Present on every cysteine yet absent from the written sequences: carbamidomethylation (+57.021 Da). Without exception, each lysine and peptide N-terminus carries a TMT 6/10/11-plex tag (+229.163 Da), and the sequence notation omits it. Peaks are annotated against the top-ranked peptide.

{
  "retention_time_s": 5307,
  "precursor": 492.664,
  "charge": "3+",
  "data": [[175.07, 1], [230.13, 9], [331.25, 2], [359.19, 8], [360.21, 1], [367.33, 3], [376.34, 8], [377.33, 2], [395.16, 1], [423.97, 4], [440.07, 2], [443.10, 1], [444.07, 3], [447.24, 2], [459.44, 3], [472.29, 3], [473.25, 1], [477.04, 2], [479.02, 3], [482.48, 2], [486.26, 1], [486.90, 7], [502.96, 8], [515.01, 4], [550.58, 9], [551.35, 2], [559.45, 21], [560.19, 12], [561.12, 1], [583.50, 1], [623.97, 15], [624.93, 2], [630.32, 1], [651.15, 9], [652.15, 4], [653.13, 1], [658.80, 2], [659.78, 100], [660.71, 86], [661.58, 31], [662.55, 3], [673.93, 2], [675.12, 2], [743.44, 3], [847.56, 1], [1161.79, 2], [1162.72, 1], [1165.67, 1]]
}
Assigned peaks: 376.34 -> y1 | 423.97 -> y3(2+) | 459.44 -> y4(2+) | 502.96 -> y5(2+) | 359.19 -> b1 | 472.29 -> b2 | 630.32 -> b4 | 743.44 -> b5 | 331.25 -> a1 | 550.58 -> y6-18(2+) or b6(2+) | 559.45 -> y6(2+) or b3 | 486.90 -> prec-18(3+) | 360.21 -> b1 isotope | 377.33 -> y1 isotope
Leading candidate: ELSALKK - firm, 99%
Mods: only the fixed ones
Chemical formula: C59[13C]12H125N12[15N]3O17
Calculated monoisotopic mass: 1474.9691 Da
Intensity explained: 20%
Bonds covered: 6 of 6
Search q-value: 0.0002
Taxon: Homo sapiens
Measured neutral mass: 1474.970 Da
Order taken from the database: none

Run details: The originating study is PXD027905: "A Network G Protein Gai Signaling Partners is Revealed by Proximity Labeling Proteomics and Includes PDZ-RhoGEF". Biological source: Homo sapiens. The protein sample was treated with trypsin for digestion. Mass spectrometer: Orbitrap Fusion. Fragmentation method: CID. The fragment scans are low resolution (about ±0.5 m/z).